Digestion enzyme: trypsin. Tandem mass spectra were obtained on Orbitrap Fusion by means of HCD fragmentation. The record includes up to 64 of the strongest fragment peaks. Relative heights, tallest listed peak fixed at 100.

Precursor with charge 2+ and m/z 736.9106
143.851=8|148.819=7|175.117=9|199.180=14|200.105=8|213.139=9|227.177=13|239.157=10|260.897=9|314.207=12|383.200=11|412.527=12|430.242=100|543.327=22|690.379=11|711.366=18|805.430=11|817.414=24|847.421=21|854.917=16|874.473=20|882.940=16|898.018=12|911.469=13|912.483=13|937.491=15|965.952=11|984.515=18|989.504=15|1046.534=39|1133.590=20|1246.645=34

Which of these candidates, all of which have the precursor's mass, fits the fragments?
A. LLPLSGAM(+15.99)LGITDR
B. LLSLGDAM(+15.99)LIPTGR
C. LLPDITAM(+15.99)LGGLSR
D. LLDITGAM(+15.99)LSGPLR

LLSLGDAM(+15.99)LIPTGR, choice B. b and y ions matched: 3 for A, 10 for B, 3 for C and 3 for D.

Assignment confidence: 99%
Peaks accounted for: y1 at 175.117, y4 at 430.242, y5 at 543.327, y8 at 874.473, y9 at 989.504, y10 at 1046.534, y12 at 1246.645, b2 at 227.177, b3 at 314.207, b8 at 817.414, b9-H2O at 912.483, a2 at 199.180